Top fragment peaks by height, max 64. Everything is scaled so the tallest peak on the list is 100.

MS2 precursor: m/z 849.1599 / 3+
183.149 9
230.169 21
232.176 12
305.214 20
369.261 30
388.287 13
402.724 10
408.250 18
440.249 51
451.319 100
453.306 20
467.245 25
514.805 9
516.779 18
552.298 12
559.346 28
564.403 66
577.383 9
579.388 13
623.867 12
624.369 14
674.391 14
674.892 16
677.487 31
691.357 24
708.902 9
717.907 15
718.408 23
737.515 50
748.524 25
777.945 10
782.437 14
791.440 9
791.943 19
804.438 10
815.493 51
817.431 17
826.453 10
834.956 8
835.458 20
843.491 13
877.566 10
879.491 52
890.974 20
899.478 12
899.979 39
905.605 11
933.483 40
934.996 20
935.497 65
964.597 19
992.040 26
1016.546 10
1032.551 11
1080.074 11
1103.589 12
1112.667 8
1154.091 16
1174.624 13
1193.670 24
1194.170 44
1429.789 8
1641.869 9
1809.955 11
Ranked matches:
#1 [+304.2071]-K[+304.2071]PAPDETSFSEALLK[+304.2071], probability 0.99
Mods: a TMTpro tag on the N-terminus, a TMTpro tag on K1 and a TMTpro tag on K15
Molecular formula: C97[13C]21H192N20[15N]6O34
Cleavages seen: 12 of 14
Protein match: Interleukin enhancer-binding factor 2 (ILF2, Q12905)
Species: Homo sapiens
Peptide ends: one end was not made by the enzyme
Fragment annotation: 305.214 -> tag ion | 369.261 -> b(1)++ | 451.319 -> y(1) | 453.306 -> b(3)++ | 559.346 -> b(5)++ | 564.403 -> y(2) | 623.867 -> b(6)++ | 624.369 -> b(6)++ 13C | 674.391 -> b(7)++ | 674.892 -> b(7)++ 13C | 677.487 -> y(3) | 708.902 -> b(8)-H2O++ | 717.907 -> b(8)++ | 718.408 -> b(8)++ 13C | 737.515 -> b(1) | 748.524 -> y(4) | 782.437 -> b(9)-H2O++ | 791.440 -> b(9)++ | 834.956 -> b(10)++ | 843.491 -> precursor-NH3+++ | 877.566 -> y(5) | 899.478 -> b(11)++ | 905.605 -> b(3) | 934.996 -> b(12)++ | 964.597 -> y(6)

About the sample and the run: Sample from Homo sapiens. Sample details: strain: GSC456; material: glioblastoma stem cells; health: glioblastoma; fraction: 04. Digestion protease: trypsin. Note that the data were acquired on Orbitrap Fusion Lumos with HCD fragmentation.